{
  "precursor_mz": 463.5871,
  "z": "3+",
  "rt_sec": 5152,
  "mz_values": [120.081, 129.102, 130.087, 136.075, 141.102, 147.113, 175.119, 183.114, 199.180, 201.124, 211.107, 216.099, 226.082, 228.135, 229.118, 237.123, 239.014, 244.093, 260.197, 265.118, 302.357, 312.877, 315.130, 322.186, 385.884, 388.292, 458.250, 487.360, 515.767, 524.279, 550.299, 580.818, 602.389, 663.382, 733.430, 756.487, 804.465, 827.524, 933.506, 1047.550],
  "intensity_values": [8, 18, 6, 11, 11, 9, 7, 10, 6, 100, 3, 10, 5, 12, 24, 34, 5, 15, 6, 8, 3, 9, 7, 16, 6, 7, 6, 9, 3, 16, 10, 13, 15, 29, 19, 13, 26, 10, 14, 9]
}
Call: DLINEAMDVKLK [secure]
Elemental formula: C60H105N15O20S; Mass error: +1.0 ppm; Matched intensity: 64%; Taxon: Homo sapiens; Precursor neutral mass: 1387.739 Da
Fragment annotation: 129.10 y1-H2O, 130.09 y1-NH3, 147.11 y1, 201.12 a2, 211.11 b2-H2O, 216.10 int. NE-CO, 226.08 int. NE-H2O, 228.14 int. IN, 229.12 b2, 244.09 int. NE, 260.20 y2, 315.13 int. NEA, 388.29 y3, 458.25 y8-H2O²⁺, 487.36 y4, 515.77 y9-NH3²⁺, 524.28 y9²⁺, 580.82 y10²⁺, 602.39 y5, 733.43 y6, 804.47 y7, 933.51 y8, 1047.55 y9

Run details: The sample analysed here came from Homo sapiens. Sample conditions: material: cultured breast cancer cells. Peptides were generated by digestion with trypsin. Method used for fragmentation: HCD.